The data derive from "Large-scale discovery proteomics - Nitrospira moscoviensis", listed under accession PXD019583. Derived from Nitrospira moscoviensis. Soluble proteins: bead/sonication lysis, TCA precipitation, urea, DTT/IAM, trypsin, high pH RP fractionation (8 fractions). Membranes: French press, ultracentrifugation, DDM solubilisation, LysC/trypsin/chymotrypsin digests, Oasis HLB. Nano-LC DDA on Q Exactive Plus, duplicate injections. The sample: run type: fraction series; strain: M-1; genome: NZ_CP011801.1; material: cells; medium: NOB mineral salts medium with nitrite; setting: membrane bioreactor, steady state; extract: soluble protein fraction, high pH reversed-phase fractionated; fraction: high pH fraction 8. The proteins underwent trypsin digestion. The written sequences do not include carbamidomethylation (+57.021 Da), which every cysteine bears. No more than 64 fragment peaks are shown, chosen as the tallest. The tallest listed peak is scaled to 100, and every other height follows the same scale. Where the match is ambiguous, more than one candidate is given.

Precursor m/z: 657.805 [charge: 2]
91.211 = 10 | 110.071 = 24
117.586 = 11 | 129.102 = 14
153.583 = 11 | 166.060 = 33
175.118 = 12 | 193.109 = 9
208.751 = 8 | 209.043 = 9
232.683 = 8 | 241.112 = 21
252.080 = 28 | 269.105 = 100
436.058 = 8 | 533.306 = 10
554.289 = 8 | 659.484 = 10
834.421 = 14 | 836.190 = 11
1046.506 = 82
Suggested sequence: MHPDTAESATVR, strong
Modified residues: none | Chemical formula: C53H87N17O20S | Calculated monoisotopic mass: 1313.6034 Da | Bond coverage: 4 of 11 | From protein: Lon protease (lon, A0A0K2GGH6) | Organism: Nitrospira moscoviensis | Neutral mass: 1313.595 Da | Order taken from the database: M1-H2, P3-D4, T5-E7, S8-V11
Explained peaks: 110.071: immonium H; 175.118: y(1); 241.112: a(2); 269.105: b(2); 533.306: y(5); 834.421: y(8); 1046.506: y(10)